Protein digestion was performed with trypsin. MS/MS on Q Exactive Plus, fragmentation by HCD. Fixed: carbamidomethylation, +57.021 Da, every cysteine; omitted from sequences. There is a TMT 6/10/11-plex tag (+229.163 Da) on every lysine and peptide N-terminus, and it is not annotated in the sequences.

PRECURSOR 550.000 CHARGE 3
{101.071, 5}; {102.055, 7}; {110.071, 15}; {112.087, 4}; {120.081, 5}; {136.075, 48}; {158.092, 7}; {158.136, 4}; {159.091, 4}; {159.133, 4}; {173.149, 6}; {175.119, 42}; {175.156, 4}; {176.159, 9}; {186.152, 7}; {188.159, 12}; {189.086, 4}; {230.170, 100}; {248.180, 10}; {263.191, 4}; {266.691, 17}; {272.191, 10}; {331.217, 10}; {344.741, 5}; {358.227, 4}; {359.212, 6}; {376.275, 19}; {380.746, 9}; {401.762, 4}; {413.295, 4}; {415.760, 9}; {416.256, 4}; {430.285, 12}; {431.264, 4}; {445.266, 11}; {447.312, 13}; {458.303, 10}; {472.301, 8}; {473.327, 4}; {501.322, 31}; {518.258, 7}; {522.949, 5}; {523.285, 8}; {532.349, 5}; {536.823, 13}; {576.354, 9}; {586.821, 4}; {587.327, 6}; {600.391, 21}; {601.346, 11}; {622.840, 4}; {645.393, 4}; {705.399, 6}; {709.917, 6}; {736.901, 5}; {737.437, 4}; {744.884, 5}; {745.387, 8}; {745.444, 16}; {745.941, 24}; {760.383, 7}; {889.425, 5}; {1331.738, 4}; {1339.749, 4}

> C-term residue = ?
K, that is, lysine.

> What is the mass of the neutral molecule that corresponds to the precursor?
Applying (m/z − 1.00728) × 3 yields 1646.978 Da.

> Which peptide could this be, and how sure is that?
EKNLEEAK
Conf.: near certain
Lower-ranked matches: none in contention

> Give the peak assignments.
376.28 (y(1)) | 447.31 (y(2)) | 576.35 (y(3)) | 705.40 (y(4)) | 645.39 (y(7)++) | 359.21 (b(1)) | 415.76 (b(3)++) | 472.30 (b(4)++) | 536.82 (b(5)++) | 601.35 (b(6)++) | 430.29 (y(2)-NH3) | 331.22 (a(1)) | 102.06 (imm E) | 230.17 (whole tag)